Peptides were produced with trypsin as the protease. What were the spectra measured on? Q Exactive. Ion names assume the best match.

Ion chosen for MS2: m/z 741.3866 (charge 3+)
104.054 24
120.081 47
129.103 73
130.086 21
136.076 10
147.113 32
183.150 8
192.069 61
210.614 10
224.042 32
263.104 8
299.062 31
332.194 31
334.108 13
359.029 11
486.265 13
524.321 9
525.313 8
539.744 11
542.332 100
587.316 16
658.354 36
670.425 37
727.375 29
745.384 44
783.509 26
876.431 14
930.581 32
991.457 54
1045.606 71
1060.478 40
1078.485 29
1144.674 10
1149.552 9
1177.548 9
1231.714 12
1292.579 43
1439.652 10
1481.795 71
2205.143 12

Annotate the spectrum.
147.11: y1, 332.19: y3, 542.33: y5, 670.43: y6, 783.51: y7, 930.58: y8, 1045.61: y9, 1144.67: y10, 1231.71: y11, 486.27: b4, 587.32: b5, 658.35: b6, 745.38: b7, 876.43: b8, 991.46: b9, 1078.49: b10, 539.74: b10²⁺, 1177.55: b11, 1292.58: b12, 1439.65: b13, 129.10: y1-H2O, 130.09: y1-NH3, 727.38: b7-H2O, 1060.48: b10-H2O, 1149.55: a11, 263.10: internal-DF, 334.11: internal-SMD, 104.05: immonium M, 120.08: immonium F

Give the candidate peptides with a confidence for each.
1. RETVTASMDSVDFLKPIGQK | almost certain

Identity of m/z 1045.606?
The peak at m/z 1045.606 comes from y9, that is, the last 9 residues (DFLKPIGQK), charge 1+.

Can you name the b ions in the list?
b4, b5, b6, b7, b8, b9, b10, b11, b12 and b13.

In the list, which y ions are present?
y1, y3, y5, y6, y7, y8, y9, y10 and y11.

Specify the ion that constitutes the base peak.
m/z 542.332 corresponds to y5, i.e. the last 5 residues (PIGQK), charge 1+.